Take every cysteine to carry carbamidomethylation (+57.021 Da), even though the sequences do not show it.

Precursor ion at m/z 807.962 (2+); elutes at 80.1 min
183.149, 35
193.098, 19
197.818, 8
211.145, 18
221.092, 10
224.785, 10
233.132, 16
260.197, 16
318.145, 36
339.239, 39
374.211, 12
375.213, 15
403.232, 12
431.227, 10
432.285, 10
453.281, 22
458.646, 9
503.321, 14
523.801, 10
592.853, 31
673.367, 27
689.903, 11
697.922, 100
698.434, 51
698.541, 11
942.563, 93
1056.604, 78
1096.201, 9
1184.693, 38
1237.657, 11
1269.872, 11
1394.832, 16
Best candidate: GYPIKNPQTIATAIK (99%)
Calculated mass: 1613.9141 Da
Cleavages seen: 8 of 14
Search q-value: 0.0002
Source protein: Threonine synthase (thrC2, O66740)
Position in protein: 230-244
Observed mass: 1613.909 Da
Stretches of unproven order: G1-Y2, P7-I10, T12-A13, I14-K15
Fragment ions:
y2: 260.197
y4: 432.285
y5: 503.321
y9: 942.563
y10: 1056.604
y11: 1184.693
y11(2+): 592.853
y13: 1394.832
y13(2+): 697.922
b2: 221.092
b3: 318.145
b4: 431.227
b6: 673.367
a2: 193.098
a4: 403.232
int. PI-CO: 183.149
int. PI: 211.145
int. PIK: 339.239
int. PIKN: 453.281

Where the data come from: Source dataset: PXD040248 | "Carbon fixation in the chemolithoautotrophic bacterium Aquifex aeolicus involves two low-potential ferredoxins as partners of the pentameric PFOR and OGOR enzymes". Derived from Aquifex aeolicus. Conditions of this sample: strain: VF5; material: cells; medium: SME mineral medium with H2/CO2 and thiosulfate; time: late exponential phase; extract: soluble fraction. Protein cleavage by trypsin. For these measurements the instrument was Q Exactive and fragmentation was done by HCD.